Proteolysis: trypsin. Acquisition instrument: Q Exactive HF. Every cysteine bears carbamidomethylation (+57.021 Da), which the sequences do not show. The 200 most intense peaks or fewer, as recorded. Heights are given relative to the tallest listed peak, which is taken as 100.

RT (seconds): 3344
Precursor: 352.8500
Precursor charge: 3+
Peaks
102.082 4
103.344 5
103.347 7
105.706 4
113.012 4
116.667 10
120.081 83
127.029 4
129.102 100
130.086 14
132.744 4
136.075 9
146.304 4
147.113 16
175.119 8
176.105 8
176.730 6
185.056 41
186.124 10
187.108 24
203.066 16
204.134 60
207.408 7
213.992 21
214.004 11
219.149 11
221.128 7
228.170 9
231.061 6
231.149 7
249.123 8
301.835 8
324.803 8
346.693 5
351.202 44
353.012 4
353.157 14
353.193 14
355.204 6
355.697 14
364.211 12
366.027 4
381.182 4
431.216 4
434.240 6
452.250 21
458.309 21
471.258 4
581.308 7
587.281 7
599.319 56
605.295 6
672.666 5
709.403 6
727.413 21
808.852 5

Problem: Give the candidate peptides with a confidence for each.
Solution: DDVKFTFGK
How sure: 0.99

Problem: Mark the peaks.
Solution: 120.081 [imm F] | 129.102 [y1-H2O] | 130.086 [y1-NH3] | 147.113 [y1] | 176.105 [y3 2+] | 186.124 [y2-H2O] | 187.108 [y2-NH3] | 203.066 [a2] | 204.134 [y2] | 221.128 [int FT-CO] | 228.170 [int VK] | 231.061 [b2] | 249.123 [int FT] | 351.202 [y3] | 355.204 [y6-H2O 2+] | 355.697 [y6-NH3 2+] | 364.211 [y6 2+] | 434.240 [y4-H2O] | 452.250 [y4] | 471.258 [y8 2+] | 581.308 [y5-H2O] | 587.281 [b5-H2O] | 599.319 [y5] | 605.295 [b5] | 709.403 [y6-H2O] | 727.413 [y6]

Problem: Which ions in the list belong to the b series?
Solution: b2 and b5.

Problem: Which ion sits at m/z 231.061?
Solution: The peak at m/z 231.061 is the ion b2, which here means the first 2 residues (DD), charge 1+.

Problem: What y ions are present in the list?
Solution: y1, y2, y3, y4, y5, y6 and y8.

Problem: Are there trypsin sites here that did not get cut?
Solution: Count: 1. Location: after K4.